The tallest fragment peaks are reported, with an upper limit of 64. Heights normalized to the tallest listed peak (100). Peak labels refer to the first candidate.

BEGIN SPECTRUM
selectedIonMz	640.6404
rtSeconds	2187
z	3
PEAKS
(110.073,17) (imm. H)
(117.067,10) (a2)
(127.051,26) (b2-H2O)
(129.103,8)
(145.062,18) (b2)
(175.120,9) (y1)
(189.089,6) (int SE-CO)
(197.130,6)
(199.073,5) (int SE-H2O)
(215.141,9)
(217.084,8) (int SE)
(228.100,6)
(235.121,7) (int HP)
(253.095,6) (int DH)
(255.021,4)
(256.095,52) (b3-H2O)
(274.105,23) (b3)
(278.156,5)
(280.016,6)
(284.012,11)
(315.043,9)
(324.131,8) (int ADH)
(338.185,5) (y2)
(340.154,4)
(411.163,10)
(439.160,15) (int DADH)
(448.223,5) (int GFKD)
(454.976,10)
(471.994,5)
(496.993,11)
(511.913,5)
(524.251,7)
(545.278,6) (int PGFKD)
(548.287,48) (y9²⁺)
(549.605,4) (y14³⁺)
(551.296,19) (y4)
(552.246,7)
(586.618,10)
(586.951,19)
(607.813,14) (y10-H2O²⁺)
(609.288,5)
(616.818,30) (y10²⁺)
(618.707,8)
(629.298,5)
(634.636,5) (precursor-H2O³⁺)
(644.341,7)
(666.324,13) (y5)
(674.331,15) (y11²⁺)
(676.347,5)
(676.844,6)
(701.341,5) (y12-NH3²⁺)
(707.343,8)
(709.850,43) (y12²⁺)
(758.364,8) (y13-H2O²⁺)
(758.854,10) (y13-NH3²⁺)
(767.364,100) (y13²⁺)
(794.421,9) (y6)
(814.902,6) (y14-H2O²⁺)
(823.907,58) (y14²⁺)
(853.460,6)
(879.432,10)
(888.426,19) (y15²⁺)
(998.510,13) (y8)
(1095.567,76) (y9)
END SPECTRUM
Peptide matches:
1) GSELDADHPGFKDNVYR	near certain, 99%
Modified residues: none | Mass error: +9.6 ppm | Bonds covered: 13 of 16 | Observed mass: 1918.899 Da

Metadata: The sample comes from Homo sapiens. Ions fragmented via HCD.